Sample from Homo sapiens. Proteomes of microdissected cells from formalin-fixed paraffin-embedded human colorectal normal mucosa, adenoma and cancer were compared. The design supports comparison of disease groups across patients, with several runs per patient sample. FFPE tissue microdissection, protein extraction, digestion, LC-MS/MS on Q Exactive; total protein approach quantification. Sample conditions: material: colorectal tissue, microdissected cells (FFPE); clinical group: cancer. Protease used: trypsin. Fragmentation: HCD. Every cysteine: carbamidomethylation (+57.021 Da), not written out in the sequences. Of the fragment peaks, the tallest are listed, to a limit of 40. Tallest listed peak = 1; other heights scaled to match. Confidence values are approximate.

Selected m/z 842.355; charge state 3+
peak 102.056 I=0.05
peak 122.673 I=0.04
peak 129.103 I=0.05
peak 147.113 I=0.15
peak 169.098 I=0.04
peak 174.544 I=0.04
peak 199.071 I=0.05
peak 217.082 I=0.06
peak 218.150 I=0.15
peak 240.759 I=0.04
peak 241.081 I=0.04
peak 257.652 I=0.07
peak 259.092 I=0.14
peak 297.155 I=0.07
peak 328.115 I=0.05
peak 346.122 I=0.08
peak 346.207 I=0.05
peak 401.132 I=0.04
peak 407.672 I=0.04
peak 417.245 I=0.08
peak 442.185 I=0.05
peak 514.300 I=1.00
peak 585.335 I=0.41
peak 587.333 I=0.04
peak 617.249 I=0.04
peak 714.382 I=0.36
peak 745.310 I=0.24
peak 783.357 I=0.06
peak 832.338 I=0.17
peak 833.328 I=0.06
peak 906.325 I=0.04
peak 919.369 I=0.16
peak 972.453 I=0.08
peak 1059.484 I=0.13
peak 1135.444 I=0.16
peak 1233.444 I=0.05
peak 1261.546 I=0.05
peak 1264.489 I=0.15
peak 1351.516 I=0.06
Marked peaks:
  147.113 y1
  218.150 y2
  346.207 y3
  417.245 y4
  514.300 y5
  257.652 y5++
  585.335 y6
  714.382 y7
  972.453 y9
  1059.484 y10
  1261.546 y12
  617.249 b5
  745.310 b6
  832.338 b7
  919.369 b8
  1135.444 b10
  1264.489 b11
  1351.516 b12
  906.325 b16++
  129.103 y1-H2O
  407.672 b7-H2O++
  169.098 int. AP
  199.071 int. SE-H2O
  217.082 int. SE
  241.081 int. EE-H2O
  259.092 int. EE
  297.155 int. PAQ
  328.115 int. SEE-H2O
  346.122 int. SEE
  102.056 immonium E
Peptide call: REEDSQSSSEESDSEEEAPAQAK
Confidence in the match: 99%
Molecular formula: C97H153N29O50
Theoretical neutral mass: 2524.0321 Da
Backbone bonds with an ion: 16 of 22
Protein match: Treacle protein (TCOF1, Q13428)
Species: Homo sapiens
Stretches of unproven order: R1-S5, S9-E10